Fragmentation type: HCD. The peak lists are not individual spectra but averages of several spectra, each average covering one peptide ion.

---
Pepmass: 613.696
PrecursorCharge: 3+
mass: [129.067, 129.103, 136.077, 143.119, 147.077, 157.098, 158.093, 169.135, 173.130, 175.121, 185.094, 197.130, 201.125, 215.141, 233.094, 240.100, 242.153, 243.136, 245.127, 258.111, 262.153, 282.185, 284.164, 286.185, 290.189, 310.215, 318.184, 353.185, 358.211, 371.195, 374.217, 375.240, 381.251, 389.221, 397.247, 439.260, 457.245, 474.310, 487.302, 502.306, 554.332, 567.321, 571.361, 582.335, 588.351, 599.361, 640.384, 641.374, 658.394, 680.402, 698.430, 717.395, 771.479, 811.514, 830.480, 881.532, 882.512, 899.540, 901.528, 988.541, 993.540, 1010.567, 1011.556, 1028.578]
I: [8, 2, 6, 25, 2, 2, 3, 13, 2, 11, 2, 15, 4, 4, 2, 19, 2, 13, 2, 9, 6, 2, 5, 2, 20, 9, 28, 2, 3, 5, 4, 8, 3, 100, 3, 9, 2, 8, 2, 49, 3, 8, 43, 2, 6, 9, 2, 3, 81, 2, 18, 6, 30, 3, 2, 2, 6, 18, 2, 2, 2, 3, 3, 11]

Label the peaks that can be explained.
175.121	y1+
262.153	y2+
375.240	y3+
474.310	y4+
571.361	y5+
286.185	y5++
658.394	y6+
771.479	y7+
899.540	y8+
1028.578	y9+
318.184	b2+
389.221	b3+
502.306	b4+
599.361	b5+
698.430	b6+
811.514	b7+
158.093	y1-NH3+
245.127	y2-NH3+
358.211	y3-NH3+
554.332	y5-NH3+
640.384	y6-H2O+
641.374	y6-NH3+
881.532	y8-H2O+
882.512	y8-NH3+
1010.567	y9-H2O+
1011.556	y9-NH3+
143.119	a1+
290.189	a2+
157.098	int SP-CO
169.135	int PV-CO
173.130	int IS-CO
185.094	int SP
197.130	int PV
201.125	int IS
215.141	int IE-CO
240.100	int EQ-H2O
242.153	int QI
243.136	int IE
258.111	int EQ
282.185	int ALP
284.164	int SPV
310.215	int LPV
353.185	int IEQ-H2O
371.195	int IEQ
381.251	int ALPV
397.247	int ISPV
439.260	int PVIE
567.321	int PVIEQ
680.402	int PVIEQI

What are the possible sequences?
#1 (+57.02)-IFALPVIEQISPVLSR	almost certain, 99%

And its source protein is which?
Putative glucose-6-phosphate 1-epimerase (yeaD, P39173), residues 5 to 20.